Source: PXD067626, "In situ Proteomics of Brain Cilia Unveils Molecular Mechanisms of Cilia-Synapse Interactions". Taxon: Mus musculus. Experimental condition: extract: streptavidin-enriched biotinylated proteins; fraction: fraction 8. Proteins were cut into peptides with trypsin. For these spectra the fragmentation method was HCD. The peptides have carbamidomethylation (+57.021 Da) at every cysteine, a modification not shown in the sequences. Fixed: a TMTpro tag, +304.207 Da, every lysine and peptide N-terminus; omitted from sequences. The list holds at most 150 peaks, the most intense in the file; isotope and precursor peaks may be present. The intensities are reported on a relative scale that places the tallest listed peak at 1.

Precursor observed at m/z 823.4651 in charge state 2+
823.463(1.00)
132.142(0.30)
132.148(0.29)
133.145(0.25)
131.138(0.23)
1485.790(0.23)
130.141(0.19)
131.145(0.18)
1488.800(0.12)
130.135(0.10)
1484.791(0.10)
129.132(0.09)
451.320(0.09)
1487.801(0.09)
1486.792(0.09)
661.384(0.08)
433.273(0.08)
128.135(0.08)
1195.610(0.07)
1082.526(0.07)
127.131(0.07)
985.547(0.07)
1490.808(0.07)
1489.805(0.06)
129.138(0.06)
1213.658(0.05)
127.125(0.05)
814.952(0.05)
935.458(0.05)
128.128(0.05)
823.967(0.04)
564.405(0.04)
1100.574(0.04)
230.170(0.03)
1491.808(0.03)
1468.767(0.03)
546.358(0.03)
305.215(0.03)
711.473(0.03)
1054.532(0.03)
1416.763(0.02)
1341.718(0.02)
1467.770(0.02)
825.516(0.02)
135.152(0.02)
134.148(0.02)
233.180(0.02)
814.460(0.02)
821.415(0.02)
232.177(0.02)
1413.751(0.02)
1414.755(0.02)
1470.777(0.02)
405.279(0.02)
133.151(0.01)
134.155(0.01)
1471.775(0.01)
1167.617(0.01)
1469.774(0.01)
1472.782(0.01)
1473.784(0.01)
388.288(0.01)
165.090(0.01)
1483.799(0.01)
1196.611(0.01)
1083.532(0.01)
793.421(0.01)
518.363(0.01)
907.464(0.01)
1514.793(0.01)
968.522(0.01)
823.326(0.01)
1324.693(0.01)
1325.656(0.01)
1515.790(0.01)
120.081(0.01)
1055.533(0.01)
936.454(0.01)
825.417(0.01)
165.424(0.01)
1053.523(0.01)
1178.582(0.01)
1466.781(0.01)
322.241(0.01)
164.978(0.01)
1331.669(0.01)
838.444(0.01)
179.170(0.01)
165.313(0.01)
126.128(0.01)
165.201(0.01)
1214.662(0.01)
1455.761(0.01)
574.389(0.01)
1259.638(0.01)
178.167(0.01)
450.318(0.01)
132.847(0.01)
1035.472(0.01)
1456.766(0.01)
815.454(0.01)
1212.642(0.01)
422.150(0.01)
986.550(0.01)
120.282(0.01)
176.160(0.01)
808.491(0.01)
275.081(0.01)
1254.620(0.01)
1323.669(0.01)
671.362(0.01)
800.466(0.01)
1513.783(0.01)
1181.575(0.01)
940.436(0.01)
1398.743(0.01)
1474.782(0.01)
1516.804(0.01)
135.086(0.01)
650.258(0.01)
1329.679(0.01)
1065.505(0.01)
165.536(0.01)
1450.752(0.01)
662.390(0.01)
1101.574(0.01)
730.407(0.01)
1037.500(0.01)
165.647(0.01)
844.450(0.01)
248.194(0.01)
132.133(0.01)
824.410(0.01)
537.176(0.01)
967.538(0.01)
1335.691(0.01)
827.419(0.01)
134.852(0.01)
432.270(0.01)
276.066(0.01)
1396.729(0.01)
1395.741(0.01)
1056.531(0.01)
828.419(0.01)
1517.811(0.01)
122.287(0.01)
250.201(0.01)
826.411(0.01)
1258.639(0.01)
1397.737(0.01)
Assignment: QLDCNFLK (confidence 99%)
Molecular formula: C61[13C]14H122N14[15N]4O20S; Calculated mass: 1644.9155 Da; Precursor mass error: +0.1 ppm; Share of listed intensity explained: 76%; Bond coverage: 7 of 7; Specificity: one end was not made by the enzyme
Annotated peaks: 823.463 -> precursor^2, 132.142 -> tag reporter, 132.148 -> tag reporter, 133.145 -> tag reporter, 131.138 -> tag reporter, 130.141 -> tag reporter, 131.145 -> tag reporter, 130.135 -> tag reporter, 129.132 -> tag reporter, 451.320 -> y1, 661.384 -> b3, 433.273 -> b1, 128.135 -> tag reporter, 1195.610 -> b7, 1082.526 -> b6, 127.131 -> tag reporter, 985.547 -> y5, 129.138 -> tag reporter, 1213.658 -> y7, 127.125 -> tag reporter, 814.952 -> precursor-17^2, 935.458 -> b5, 128.128 -> tag reporter, 823.967 -> precursor^2 iso1, 564.405 -> y2, 1100.574 -> y6, 546.358 -> b2, 305.215 -> intact tag, 711.473 -> y3, 1054.532 -> a6, 825.516 -> y4, 135.152 -> tag reporter, 134.148 -> tag reporter, 814.460 -> precursor-18^2, 821.415 -> b4, 405.279 -> a1, 133.151 -> tag reporter, 134.155 -> tag reporter, 1167.617 -> a7, 1196.611 -> b7 iso1, 1083.532 -> b6 iso1, 793.421 -> a4, 518.363 -> a2, 907.464 -> a5, 968.522 -> y5-17, 120.081 -> immonium F, 1055.533 -> a6 iso1, 936.454 -> b5 iso1, 1178.582 -> b7-17, 126.128 -> tag reporter, 1214.662 -> y7 iso1, 815.454 -> precursor-17^2 iso1, 422.150 -> internal-CNF, 986.550 -> y5 iso1, 808.491 -> y4-17, 275.081 -> internal-CN, 1065.505 -> b6-17, 662.390 -> b3 iso1, 1101.574 -> y6 iso1, 537.176 -> internal-DCNF, 276.066 -> internal-DC, 1056.531 -> a6 iso2